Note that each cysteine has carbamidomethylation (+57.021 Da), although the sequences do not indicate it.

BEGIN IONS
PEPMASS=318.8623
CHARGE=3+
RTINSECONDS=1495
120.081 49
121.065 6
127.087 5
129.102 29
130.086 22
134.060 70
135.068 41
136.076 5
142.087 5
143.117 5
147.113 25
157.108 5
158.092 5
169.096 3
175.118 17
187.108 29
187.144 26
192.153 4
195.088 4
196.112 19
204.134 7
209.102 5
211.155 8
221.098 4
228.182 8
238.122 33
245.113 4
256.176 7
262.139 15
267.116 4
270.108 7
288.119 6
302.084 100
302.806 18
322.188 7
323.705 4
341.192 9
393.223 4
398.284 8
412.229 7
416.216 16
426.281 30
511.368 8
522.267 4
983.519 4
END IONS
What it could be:
  RVIGLPGDK, probability 99%
PTMs: none
Theoretical neutral mass: 953.5658 Da
Precursor mass error: -0.8 ppm
Intensity explained: 34%
Cleavages seen: 6 of 8
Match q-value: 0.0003
From protein: Signal peptidase I (lepB, B4F048)
Position in protein: 147-155
Neutral mass: 953.565 Da
Residues whose order the peaks leave open: R1-V2, P6-G7
Ion assignments:
120.081 → b2-NH3++
129.102 → y1-H2O
130.086 → y1-NH3
147.113 → y1
196.112 → y6+++
228.182 → a2
245.113 → y2-NH3
256.176 → b2
262.139 → y2
270.108 → int(PGD)
398.284 → a4
416.216 → y4
426.281 → b4

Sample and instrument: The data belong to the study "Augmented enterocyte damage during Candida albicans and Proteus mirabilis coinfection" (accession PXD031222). Species listed for the study: Candida albicans and Proteus mirabilis HI4320. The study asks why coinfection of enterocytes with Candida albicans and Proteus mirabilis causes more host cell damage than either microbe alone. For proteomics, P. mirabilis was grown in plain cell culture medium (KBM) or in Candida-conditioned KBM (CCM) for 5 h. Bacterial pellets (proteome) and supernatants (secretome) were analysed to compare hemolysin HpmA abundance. Proteolysis was carried out with trypsin. MS instrument: Q Exactive HF.